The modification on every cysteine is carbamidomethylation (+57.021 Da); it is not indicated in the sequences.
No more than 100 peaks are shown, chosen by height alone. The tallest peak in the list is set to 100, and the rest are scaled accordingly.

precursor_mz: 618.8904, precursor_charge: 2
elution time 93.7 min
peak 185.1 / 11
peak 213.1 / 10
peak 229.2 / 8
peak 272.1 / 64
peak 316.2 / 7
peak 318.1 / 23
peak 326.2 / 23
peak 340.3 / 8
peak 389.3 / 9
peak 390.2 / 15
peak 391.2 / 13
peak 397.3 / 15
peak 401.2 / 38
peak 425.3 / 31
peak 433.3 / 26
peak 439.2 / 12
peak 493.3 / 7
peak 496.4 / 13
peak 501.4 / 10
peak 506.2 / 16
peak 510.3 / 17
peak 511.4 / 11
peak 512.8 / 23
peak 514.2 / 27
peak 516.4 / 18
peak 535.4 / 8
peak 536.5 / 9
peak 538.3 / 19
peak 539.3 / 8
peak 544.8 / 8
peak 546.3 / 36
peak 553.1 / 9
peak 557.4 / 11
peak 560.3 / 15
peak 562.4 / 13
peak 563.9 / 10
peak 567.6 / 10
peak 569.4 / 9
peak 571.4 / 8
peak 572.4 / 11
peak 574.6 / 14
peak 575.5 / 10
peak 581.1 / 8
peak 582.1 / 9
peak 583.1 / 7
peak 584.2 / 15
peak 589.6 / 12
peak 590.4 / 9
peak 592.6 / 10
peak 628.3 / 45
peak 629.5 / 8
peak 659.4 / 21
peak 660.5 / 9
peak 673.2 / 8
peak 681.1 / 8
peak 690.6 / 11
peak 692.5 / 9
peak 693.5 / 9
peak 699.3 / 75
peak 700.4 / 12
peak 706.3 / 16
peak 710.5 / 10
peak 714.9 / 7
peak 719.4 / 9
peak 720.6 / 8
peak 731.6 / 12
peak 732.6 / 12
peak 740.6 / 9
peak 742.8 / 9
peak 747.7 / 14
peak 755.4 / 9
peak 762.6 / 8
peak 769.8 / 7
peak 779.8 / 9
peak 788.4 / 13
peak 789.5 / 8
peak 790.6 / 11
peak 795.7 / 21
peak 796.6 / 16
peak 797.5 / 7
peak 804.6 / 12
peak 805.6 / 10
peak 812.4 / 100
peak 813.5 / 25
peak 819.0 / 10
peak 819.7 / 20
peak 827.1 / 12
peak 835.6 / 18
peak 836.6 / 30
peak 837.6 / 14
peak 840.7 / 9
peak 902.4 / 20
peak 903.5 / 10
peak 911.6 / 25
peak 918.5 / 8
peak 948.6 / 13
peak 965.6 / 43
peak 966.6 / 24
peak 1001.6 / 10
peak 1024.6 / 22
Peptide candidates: {"LVLVIANLEPR": "high, 99%"}
Modified residues: none
Molecular formula: C57H101N15O15
Mass error: +4.9 ppm
Explained intensity: 43%
Backbone bonds with an ion: 8 of 10
Observed mass: 1235.766 Da
Residues the ladder does not order: L1-V2, P10-R11
Marked peaks:
  185.1 a2
  213.1 b2
  272.1 y2
  326.2 b3
  397.3 a4
  401.2 y3
  425.3 b4
  512.8 y9²⁺
  514.2 y4
  538.3 b5
  539.3 b5+i
  628.3 y5
  629.5 y5+i
  699.3 y6
  700.4 y6+i
  812.4 y7
  813.5 y7+i
  836.6 b8
  837.6 b8+i
  911.6 y8
  965.6 b9
  966.6 b9+i
  1024.6 y9

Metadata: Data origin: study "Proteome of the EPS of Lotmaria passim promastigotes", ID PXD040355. Sample conditions: organism: Lotmaria passim; material: extracellular polymeric substances with extracellular vesicles from promastigotes; time: late-log phase; extract: 100,000 x g ultracentrifugation pellet, in-gel trypsin digest. Digestion: trypsin. The fragmentation method was CID, and the measurements were made on LTQ Orbitrap Velos. Fragments were measured at unit resolution, so match them within 0.5 m/z.